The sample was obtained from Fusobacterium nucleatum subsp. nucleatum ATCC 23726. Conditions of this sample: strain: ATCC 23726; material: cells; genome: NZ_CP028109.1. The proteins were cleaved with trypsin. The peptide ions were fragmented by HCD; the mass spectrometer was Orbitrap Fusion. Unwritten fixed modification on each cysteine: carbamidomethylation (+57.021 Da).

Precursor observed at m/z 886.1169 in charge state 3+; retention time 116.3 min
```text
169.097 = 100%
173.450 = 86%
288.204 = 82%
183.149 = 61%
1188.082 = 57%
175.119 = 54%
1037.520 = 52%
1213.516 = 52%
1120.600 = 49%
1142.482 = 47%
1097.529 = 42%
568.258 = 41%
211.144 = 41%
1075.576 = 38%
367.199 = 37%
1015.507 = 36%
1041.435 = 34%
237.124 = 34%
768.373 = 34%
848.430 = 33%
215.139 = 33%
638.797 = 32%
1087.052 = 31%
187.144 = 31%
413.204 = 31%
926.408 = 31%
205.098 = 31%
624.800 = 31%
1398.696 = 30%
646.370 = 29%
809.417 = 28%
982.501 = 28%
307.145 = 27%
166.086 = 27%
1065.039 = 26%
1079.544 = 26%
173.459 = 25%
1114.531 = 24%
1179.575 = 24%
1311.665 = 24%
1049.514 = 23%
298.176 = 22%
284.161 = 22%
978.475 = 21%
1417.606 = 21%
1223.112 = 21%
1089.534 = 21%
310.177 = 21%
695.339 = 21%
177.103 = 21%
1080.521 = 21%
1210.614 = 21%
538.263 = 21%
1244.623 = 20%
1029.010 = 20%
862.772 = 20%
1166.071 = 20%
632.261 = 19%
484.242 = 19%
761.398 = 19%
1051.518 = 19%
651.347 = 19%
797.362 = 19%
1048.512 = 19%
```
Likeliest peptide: unassigned
Neutral mass: 2655.329 Da